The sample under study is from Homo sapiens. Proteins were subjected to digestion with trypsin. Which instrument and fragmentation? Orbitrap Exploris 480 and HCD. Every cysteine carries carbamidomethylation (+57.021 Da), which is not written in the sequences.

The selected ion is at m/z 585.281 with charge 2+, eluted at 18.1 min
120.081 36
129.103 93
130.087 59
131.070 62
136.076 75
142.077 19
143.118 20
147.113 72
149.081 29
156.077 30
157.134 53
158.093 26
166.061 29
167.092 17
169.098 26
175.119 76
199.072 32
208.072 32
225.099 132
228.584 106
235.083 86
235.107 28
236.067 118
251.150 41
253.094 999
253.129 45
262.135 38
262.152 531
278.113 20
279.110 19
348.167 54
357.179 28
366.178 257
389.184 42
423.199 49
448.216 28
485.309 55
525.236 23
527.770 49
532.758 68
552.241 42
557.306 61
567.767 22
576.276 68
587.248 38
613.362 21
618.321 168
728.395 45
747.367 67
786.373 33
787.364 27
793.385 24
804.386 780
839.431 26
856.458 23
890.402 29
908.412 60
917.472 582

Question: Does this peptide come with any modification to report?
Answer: No, nothing to report.

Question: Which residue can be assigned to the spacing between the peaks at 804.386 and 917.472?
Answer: A difference of 113.086 is observed; it matches leucine or isoleucine (L/I), residue mass 113.084.

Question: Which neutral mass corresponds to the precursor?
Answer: From (m/z − 1.00728) × 2 we get 1168.547 Da.

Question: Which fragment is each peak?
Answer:
175.119: y(1) +R
262.152: y(2) +S
448.216: y(4) +AD
618.321: y(6) +GL
747.367: y(7) +E
804.386: y(8) +G
917.472: y(9) +L
527.770: y(10)^2 +H
253.094: b(2) +DH
366.178: b(3) +L
423.199: b(4) +G
552.241: b(5) +E
793.385: b(8) +GLA
908.412: b(9) +D
158.093: y(1)-NH3
786.373: y(8)-H2O
787.364: y(8)-NH3
235.083: b(2)-H2O
348.167: b(3)-H2O
890.402: b(9)-H2O
225.099: a(2)
576.276: precursor-H2O^2
251.150: HL internal
357.179: LGEG internal

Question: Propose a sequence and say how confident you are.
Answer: DHLGEGLADSR
Est. probability: 0.99

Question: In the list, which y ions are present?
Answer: y1, y2, y4, y6, y7, y8, y9 and y10.

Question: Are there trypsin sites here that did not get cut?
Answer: No site was missed.

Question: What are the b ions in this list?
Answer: b2, b3, b4, b5, b8 and b9.

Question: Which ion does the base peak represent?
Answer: At m/z 253.094 the ion is b(2), which denotes the first 2 residues (DH), charge 1+.